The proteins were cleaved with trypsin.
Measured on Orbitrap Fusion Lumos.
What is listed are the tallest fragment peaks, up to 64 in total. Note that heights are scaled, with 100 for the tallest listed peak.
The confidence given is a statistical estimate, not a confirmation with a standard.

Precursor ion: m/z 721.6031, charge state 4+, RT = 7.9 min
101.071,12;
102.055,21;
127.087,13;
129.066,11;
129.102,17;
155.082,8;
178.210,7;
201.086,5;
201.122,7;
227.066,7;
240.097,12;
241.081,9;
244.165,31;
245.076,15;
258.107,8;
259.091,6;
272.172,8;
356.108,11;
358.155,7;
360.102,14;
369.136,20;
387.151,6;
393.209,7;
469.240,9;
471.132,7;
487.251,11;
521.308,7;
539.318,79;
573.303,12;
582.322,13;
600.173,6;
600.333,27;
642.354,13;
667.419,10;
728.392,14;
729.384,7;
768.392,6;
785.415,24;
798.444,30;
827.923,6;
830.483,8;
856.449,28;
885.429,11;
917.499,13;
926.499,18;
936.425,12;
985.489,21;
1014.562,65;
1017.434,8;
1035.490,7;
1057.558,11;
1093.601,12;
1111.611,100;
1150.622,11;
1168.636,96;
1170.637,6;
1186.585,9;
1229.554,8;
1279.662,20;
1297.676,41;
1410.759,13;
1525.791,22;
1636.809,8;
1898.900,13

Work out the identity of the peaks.
y10 = 1111.611, y11 = 1168.636, y5 = 539.318, y9 = 1014.562, y12 = 1297.676, y2 = 244.165, b8 = 856.449, b5 = 600.333, b7 = 785.415, y14 = 1525.791, immonium E = 102.055, b9 = 985.489, y12-H2O = 1279.662, y1-H2O = 129.102, ED internal = 245.076, DED internal = 360.102, b6 = 728.392, y8 = 917.499, y17 = 1898.900, GP-CO internal = 127.087, b5-H2O = 582.322, y13 = 1410.759, immonium Q = 101.071, y10-H2O = 1093.601, EQ-H2O internal = 240.097, PPSYK internal = 573.303, b4 = 487.251, y11-H2O = 1150.622, y16++ = 885.429, GA internal = 129.066, y6 = 667.419, EE-H2O internal = 241.081, b4-H2O = 469.240, y7 = 830.483, y15-H2O = 1636.809, b11 = 1229.554, EQ internal = 258.107, GP internal = 155.082, ED-H2O internal = 227.066, b7++ = 393.209, y5-H2O = 521.308, GAEE internal = 387.151, b7-NH3 = 768.392, EE internal = 259.091, y15++ = 827.923, AE internal = 201.086

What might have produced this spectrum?
KEQTLQGAEEDEDLEGPPSYKPPTPK, probability 0.99

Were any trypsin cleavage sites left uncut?
Yes, 1; the enzyme did not cut after K1.

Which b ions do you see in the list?
b4, b5, b6, b7, b8, b9 and b11.

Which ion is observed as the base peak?
It is y10 at m/z 1111.611: the last 10 residues (PPSYKPPTPK), charge 1+.

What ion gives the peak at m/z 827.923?
mz=827.923; ion=y15++; description=the last 15 residues (EDLEGPPSYKPPTPK), charge 2+